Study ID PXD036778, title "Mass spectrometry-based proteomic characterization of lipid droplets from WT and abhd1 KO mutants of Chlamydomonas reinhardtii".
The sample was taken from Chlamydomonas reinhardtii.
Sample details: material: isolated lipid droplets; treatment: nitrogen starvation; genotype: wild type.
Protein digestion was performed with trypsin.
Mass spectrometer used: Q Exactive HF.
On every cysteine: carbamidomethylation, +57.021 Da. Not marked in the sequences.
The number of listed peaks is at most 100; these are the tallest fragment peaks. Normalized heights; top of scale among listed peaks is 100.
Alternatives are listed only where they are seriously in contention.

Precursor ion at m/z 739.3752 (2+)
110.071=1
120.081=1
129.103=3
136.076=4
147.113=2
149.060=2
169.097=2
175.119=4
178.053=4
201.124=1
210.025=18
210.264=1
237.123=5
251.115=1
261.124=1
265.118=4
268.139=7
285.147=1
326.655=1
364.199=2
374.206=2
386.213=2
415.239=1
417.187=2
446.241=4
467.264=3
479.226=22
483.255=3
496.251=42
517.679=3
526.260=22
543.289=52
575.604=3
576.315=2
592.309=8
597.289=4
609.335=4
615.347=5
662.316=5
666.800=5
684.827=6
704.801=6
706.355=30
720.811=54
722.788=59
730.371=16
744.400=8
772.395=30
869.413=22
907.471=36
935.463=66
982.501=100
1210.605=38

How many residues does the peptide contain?
12 residues in total.

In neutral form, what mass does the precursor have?
A neutral mass of 1476.736 Da follows from (m/z − 1.00728) × 2.

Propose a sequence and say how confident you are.
(pyro)-QRLDLYYPPSSR (very high, 99%)

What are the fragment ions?
175.119 (y1), 446.241 (y4), 543.289 (y5), 706.355 (y6), 869.413 (y7), 982.501 (y8), 1210.605 (y10), 268.139 (b2), 496.251 (b4), 609.335 (b5), 772.395 (b6), 935.463 (b7), 526.260 (y5-17), 597.289 (y10-17^2), 251.115 (b2-17), 364.199 (b3-17), 479.226 (b4-17), 592.309 (b5-17), 744.400 (a6), 907.471 (a7), 730.371 (precursor-18^2), 261.124 (internal YP), 136.076 (Imm-Y)

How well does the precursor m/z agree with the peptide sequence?
Referenced to the computed m/z of 739.3753, the error is -0.2 ppm.